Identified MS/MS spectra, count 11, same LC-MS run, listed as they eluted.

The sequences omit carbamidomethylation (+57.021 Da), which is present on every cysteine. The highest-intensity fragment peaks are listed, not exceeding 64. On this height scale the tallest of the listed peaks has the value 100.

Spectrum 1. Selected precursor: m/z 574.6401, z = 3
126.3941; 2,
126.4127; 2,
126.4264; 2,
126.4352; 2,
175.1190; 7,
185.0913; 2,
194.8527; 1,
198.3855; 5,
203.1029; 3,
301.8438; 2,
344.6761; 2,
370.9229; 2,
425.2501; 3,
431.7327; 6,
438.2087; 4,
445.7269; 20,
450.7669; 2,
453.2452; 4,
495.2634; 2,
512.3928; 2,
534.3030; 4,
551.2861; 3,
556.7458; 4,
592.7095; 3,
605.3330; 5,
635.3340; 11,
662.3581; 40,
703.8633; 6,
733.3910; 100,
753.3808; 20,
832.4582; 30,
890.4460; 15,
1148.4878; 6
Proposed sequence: TTLHGSVGHVAGASSGKR [99%]
Chemical formula: C71H120N26O24
Bond coverage: 10 of 17
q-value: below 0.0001
Taxon: Sordaria macrospora
Fragment ions:
175.1190: y1
534.3030: y5
605.3330: y6
662.3581: y7
733.3910: y8
832.4582: y9
635.3340: y14^2
703.8633: y15^2
203.1029: b2
453.2452: b4
753.3808: b8
890.4460: b9
445.7269: b9^2
495.2634: b10^2
185.0913: b2-H2O
425.2501: a4

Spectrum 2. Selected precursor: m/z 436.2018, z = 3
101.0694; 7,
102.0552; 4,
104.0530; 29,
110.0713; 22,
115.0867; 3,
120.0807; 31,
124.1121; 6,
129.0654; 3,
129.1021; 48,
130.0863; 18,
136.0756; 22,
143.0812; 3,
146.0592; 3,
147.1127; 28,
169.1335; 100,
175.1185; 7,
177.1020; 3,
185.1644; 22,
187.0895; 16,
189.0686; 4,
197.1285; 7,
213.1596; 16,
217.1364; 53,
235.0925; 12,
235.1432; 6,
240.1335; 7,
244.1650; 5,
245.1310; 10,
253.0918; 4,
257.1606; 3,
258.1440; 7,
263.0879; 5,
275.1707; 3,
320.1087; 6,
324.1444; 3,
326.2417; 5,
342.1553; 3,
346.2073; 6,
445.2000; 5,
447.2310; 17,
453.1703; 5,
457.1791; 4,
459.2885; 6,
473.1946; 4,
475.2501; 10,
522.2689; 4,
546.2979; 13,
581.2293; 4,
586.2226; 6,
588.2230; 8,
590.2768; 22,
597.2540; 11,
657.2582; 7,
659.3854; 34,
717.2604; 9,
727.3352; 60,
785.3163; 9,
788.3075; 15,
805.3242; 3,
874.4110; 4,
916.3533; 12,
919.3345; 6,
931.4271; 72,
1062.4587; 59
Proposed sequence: LMMGFHDEAQK [99%]
Chemical formula: C56H87N15O17S2
Bond coverage: 10 of 10
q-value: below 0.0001
Taxon: Sordaria macrospora
Fragment ions:
147.1127: y1
275.1707: y2
346.2073: y3
475.2501: y4
590.2768: y5
727.3352: y6
874.4110: y7
931.4271: y8
1062.4587: y9
597.2540: y10^2
245.1310: b2
129.1021: y1-H2O
130.0863: y1-NH3
257.1606: y2-H2O
258.1440: y2-NH3
217.1364: a2
189.0686: int. MG
235.0925: int. MM-CO
253.0918: int. HD
263.0879: int. MM
320.1087: int. MMG
342.1553: int. GFH
453.1703: int. HDEA
457.1791: int. GFHD
473.1946: int. MGFH
101.0694: Q immonium
102.0552: E immonium
104.0530: M immonium
110.0713: H immonium
120.0807: F immonium

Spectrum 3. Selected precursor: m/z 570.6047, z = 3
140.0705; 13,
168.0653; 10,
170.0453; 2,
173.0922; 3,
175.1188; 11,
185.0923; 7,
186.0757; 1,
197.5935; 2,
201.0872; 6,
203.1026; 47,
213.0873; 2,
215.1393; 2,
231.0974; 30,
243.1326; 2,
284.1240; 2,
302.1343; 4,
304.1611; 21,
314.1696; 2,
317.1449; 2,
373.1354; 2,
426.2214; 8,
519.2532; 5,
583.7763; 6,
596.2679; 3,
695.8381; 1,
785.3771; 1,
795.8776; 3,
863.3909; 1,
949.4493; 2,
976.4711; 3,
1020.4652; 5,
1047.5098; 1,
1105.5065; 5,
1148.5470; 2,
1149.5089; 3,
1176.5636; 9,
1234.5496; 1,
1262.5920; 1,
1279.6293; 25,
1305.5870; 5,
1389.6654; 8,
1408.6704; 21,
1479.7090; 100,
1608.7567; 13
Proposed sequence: TEAELEADRVYEER [99%]
Chemical formula: C71H112N20O29
Bond coverage: 10 of 13
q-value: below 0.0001
Taxon: Sordaria macrospora
Fragment ions:
175.1188: y1
304.1611: y2
596.2679: y4
426.2214: y6^2
519.2532: y8^2
583.7763: y9^2
1279.6293: y10
1408.6704: y11
1479.7090: y12
1608.7567: y13
231.0974: b2
302.1343: b3
1020.4652: y8-NH3
1149.5089: y9-NH3
1262.5920: y10-NH3
695.8381: y11-H2O^2
795.8776: y13-H2O^2
213.0873: b2-H2O
284.1240: b3-H2O
203.1026: a2
173.0922: int. EA-CO
201.0872: int. EA
215.1393: int. EL-CO
243.1326: int. EL
314.1696: int. AEL

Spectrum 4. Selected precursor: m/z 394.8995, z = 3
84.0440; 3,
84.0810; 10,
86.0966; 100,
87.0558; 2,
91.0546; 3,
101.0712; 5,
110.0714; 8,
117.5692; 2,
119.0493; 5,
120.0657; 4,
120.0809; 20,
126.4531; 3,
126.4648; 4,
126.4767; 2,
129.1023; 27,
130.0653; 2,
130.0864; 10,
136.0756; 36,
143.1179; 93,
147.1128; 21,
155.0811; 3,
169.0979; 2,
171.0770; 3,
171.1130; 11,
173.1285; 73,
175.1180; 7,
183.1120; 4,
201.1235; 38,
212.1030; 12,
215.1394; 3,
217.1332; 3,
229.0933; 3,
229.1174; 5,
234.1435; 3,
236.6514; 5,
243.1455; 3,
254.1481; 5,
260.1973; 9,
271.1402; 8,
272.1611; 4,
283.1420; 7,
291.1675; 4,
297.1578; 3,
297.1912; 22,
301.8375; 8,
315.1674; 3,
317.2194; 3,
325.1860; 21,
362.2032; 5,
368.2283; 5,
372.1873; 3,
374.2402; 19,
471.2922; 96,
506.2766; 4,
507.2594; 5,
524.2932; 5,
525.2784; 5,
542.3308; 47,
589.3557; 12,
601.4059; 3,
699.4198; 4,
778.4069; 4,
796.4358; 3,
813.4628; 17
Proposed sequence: GITVNGVAPGGIK [99%]
Chemical formula: C52H91N15O16
Bond coverage: 8 of 12
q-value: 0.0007
Fragment ions:
147.1128: y1
260.1973: y2
317.2194: y3
374.2402: y4
471.2922: y5
542.3308: y6
171.1130: b2
272.1611: b3
129.1023: y1-H2O
130.0864: y1-NH3
254.1481: b3-H2O
143.1179: a2
155.0811: int. PG
169.0979: int. AP
173.1285: int. TV-CO
183.1120: int. TV-H2O
201.1235: int. TV
212.1030: int. PGG
215.1394: int. IT
271.1402: int. VNG
283.1420: int. APGG
297.1578: int. TVN-H2O
315.1674: int. TVN
325.1860: int. GVAP
372.1873: int. TVNG
84.0810: K-NH3 immonium
86.0966: L/I immonium
87.0558: N immonium

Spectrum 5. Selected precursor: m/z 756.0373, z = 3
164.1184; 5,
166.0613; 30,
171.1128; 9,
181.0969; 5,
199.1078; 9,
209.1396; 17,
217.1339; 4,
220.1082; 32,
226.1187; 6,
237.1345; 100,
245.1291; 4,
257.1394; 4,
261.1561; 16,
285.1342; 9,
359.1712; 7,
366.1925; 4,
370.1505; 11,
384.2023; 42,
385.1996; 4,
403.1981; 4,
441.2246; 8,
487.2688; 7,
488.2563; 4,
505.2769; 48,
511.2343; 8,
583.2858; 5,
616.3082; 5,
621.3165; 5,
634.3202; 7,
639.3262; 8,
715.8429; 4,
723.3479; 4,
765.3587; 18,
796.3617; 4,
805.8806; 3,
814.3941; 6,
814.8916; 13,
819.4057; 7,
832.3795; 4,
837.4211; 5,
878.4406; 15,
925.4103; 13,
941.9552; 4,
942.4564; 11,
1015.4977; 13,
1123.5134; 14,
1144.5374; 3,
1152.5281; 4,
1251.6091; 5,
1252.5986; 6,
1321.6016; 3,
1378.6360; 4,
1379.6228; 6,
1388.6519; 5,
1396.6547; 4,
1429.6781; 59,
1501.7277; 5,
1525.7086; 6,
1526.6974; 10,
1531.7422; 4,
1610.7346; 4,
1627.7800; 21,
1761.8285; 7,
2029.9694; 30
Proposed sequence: VHFGPTPTPSTEHLMEPFNK [99%]
Chemical formula: C103H152N26O30S
Bond coverage: 12 of 19
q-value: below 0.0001
Taxon: Sordaria macrospora
Fragment ions:
261.1561: y2
505.2769: y4
634.3202: y5
765.3587: y6
878.4406: y7
1015.4977: y8
1144.5374: y9
1429.6781: y12
1627.7800: y14
814.3941: y14^2
941.9552: y17^2
2029.9694: y18
237.1345: b2
384.2023: b3
441.2246: b4
639.3262: b6
837.4211: b8
1251.6091: b12
1388.6519: b13
1761.8285: b16
487.2688: y4-H2O
616.3082: y5-H2O
805.8806: y14-NH3^2
366.1925: b3-H2O
621.3165: b6-H2O
209.1396: a2
171.1128: int. PT-CO
181.0969: int. PT-H2O
199.1078: int. PT
217.1339: int. PF-CO
245.1291: int. PF
257.1394: int. HF-CO
285.1342: int. HF
359.1712: int. PFN
403.1981: int. FGPT
511.2343: int. EHLM

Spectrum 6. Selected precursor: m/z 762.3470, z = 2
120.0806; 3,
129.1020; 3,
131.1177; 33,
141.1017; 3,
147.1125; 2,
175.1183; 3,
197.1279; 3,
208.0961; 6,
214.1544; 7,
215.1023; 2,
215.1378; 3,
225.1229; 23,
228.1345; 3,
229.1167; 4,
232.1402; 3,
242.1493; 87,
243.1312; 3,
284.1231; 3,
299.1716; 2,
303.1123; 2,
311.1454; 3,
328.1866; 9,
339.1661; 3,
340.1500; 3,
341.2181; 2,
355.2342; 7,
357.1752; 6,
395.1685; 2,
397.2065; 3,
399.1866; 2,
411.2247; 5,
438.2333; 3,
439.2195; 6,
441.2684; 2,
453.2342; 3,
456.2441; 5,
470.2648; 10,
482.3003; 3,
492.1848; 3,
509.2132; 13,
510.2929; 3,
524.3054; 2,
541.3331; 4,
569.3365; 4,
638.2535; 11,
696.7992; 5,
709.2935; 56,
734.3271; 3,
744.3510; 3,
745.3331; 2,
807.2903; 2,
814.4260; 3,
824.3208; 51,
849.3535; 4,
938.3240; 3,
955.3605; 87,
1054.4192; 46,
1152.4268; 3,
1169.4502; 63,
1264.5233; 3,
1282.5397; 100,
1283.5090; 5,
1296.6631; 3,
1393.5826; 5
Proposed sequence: LQLDVM[Oxidation]DAENM[Oxidation]GR [99%]
Chemical formula: C60H102N18O24S2
Bond coverage: 6 of 12
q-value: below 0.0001
Taxon: Sordaria macrospora
Fragment ions:
175.1183: y1
232.1402: y2
955.3605: y8
1054.4192: y9
1169.4502: y10
1282.5397: y11
242.1493: b2
355.2342: b3
470.2648: b4
569.3365: b5
938.3240: y8-NH3
1152.4268: y10-NH3
1264.5233: y11-H2O
1393.5826: y12-NH3
696.7992: y12-H2O^2
225.1229: b2-NH3
453.2342: b4-NH3
214.1544: a2
541.3331: a5
215.1023: int. DV
229.1167: int. LD
328.1866: int. LDV
357.1752: int. QLD
456.2441: int. QLDV

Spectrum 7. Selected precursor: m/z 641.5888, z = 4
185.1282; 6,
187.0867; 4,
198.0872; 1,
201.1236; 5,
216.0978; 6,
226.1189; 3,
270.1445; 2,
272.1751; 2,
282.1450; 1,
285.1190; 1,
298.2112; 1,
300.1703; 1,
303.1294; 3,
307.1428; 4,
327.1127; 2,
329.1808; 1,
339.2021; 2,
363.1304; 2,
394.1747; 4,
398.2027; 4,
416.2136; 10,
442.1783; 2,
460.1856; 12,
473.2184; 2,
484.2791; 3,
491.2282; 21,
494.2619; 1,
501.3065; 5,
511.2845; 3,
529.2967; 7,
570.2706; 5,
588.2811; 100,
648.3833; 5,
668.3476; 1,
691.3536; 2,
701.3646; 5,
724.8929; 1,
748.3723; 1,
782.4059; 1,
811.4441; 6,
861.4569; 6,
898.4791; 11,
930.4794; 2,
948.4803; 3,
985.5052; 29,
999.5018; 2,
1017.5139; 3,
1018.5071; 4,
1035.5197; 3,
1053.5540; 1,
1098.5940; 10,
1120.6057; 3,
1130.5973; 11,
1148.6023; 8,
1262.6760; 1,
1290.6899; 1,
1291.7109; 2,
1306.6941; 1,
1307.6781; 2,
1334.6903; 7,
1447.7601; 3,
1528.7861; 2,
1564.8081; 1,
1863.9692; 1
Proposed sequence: LSSQIPQLSQHGISSLWIPPSCK [90%]
Chemical formula: C114H183N31O34S
Bond coverage: 9 of 22
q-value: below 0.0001
Taxon: Sordaria macrospora
Fragment ions:
307.1428: y2
394.1747: y3
491.2282: y4
588.2811: y5
701.3646: y6
201.1236: b2
416.2136: b4
529.2967: b5
782.4059: b15^2
473.2184: y4-H2O
570.2706: y5-H2O
270.1445: b3-H2O
398.2027: b4-H2O
511.2845: b5-H2O
501.3065: a5
198.0872: int. SQ-H2O
216.0978: int. SQ
226.1189: int. PQ
272.1751: int. LW-CO
282.1450: int. PPS
285.1190: int. SSQ-H2O
300.1703: int. LW
303.1294: int. SSQ
329.1808: int. SQI
339.2021: int. QIP
442.1783: int. PPSC
691.3536: int. PQLSQH
Looks chimeric with: ALISSYFNIVR (2+, m/z 641.86): b2 185.1282, b3 298.2112, y5 648.3833, y6 811.4441, y7 898.4791, y8 985.5052, y9 1098.5940

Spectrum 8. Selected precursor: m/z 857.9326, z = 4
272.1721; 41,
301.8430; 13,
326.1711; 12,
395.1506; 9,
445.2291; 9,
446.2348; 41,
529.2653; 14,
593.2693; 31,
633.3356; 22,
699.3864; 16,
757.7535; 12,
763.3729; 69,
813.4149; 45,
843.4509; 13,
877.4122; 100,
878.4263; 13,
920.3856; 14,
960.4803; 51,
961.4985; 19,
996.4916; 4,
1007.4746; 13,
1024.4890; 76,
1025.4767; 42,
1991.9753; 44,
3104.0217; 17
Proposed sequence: ITETCSEVIDPAVHLDPLITSLFNGLM[Oxidation]SSPR [90%]
Chemical formula: C149H242N38O50S2
Bond coverage: 8 of 30
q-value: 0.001
Taxon: Sordaria macrospora
Fragment ions:
272.1721: y2
446.2348: y4
593.2693: y5
763.3729: y7
877.4122: y8
1024.4890: y9
445.2291: b4
920.3856: b8
813.4149: y8-CH4SO
1007.4746: y9-NH3
326.1711: b3-H2O
633.3356: int. PAVHLD

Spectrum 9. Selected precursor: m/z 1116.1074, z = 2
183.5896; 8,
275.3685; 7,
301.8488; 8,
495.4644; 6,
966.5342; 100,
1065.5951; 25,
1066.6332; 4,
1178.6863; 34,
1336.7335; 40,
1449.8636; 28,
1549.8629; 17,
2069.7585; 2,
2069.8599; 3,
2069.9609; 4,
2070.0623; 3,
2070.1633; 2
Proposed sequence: QYYDIVLSAIVPVLNAPEAR [90%]
Chemical formula: C103H163N25O30
Bond coverage: 5 of 19
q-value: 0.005
Taxon: Sordaria macrospora
Fragment ions:
966.5342: y9
1065.5951: y10
1178.6863: y11
1336.7335: y13
1449.8636: y14

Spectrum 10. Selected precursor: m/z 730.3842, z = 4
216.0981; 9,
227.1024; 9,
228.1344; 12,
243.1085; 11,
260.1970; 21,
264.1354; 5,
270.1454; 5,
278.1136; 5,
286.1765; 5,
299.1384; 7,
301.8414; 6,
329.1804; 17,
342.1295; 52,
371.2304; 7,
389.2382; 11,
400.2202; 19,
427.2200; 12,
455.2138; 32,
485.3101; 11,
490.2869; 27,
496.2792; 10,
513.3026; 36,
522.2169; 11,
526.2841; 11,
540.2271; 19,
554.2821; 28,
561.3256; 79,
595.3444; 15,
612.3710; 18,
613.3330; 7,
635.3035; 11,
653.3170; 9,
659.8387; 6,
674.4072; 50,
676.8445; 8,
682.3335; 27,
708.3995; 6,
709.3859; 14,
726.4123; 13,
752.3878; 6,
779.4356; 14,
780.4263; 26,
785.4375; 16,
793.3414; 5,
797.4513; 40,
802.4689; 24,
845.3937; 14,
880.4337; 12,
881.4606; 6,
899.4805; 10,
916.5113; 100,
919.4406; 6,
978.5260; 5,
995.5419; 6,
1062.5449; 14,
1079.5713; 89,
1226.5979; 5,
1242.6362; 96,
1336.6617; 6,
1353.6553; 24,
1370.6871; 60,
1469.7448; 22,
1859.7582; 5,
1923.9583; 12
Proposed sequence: LATNLVNAPTPEDLVQYYNQLATELK [99%]
Chemical formula: C131H208N32O43
Bond coverage: 19 of 25
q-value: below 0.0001
Taxon: Sordaria macrospora
Fragment ions:
260.1970: y2
389.2382: y3
490.2869: y4
561.3256: y5
674.4072: y6
802.4689: y7
916.5113: y8
1079.5713: y9
1242.6362: y10
1370.6871: y11
1469.7448: y12
1923.9583: y16
286.1765: b3
400.2202: b4
513.3026: b5
612.3710: b6
726.4123: b7
797.4513: b8
995.5419: b10
1336.6617: b13
371.2304: y3-H2O
785.4375: y7-NH3
899.4805: y8-NH3
1062.5449: y9-NH3
1353.6553: y11-NH3
676.8445: y11-H2O^2
496.2792: b5-NH3
595.3444: b6-NH3
708.3995: b7-H2O
709.3859: b7-NH3
779.4356: b8-H2O
780.4263: b8-NH3
978.5260: b10-NH3
485.3101: a5
216.0981: int. TN
227.1024: int. PE
228.1344: int. NL
243.1085: int. NQ
270.1454: int. APT
278.1136: int. YN
329.1804: int. TNL
342.1295: int. PED
455.2138: int. PEDL
540.2271: int. PTPED
554.2821: int. PEDLV
653.3170: int. PTPEDL

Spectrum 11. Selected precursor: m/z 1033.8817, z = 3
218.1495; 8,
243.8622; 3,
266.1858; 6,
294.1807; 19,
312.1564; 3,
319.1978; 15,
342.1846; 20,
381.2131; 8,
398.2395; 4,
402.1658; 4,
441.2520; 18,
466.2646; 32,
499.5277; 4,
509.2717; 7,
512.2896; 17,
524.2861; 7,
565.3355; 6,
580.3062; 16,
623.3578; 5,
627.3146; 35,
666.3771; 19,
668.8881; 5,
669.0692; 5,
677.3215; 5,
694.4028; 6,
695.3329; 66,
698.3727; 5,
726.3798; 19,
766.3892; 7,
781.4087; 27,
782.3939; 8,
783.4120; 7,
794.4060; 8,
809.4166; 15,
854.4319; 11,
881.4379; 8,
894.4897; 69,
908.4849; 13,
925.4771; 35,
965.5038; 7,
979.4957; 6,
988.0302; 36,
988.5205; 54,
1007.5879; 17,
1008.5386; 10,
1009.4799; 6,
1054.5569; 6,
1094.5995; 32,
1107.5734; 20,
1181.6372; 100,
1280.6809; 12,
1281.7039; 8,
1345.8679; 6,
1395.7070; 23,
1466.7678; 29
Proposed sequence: TVPIMVADVGAAPPVSQADVSSILDTVFTAK [90%]
Chemical formula: C138H227N33O45S
Bond coverage: 14 of 30
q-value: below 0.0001
Taxon: Sordaria macrospora
Fragment ions:
218.1495: y2
319.1978: y3
466.2646: y4
565.3355: y5
666.3771: y6
781.4087: y7
894.4897: y8
1007.5879: y9
1094.5995: y10
1181.6372: y11
698.3727: y13^2
1466.7678: y14
988.0302: y19^2
1054.5569: b11
979.4957: y19-NH3^2
524.2861: b5-H2O
623.3578: b6-H2O
694.4028: b7-H2O
809.4166: b8-H2O
908.4849: b9-H2O
965.5038: b10-H2O
1107.5734: b12-H2O
294.1807: int. PPV
342.1846: int. PIM
381.2131: int. PPVS
441.2520: int. VPIM
509.2717: int. PPVSQ
512.2896: int. PIMVA
580.3062: int. PPVSQA
627.3146: int. PIMVAD

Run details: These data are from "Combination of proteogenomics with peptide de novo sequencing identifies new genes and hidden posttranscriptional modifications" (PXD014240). The biological material was derived from Sordaria macrospora. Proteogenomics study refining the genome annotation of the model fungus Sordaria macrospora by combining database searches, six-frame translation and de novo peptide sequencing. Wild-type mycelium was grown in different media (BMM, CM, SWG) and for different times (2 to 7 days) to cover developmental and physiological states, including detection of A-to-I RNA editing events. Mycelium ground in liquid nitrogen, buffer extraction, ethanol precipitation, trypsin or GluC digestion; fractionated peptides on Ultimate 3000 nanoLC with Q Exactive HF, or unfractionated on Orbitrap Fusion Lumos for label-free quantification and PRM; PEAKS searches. Sample details: strain: R19027 (wild type); genotype: wild type; genome: PRJNA391581; material: mycelium; time: 7 days; medium: BMM liquid medium; method: trypsin digestion, pH 8. Proteolysis was carried out with trypsin.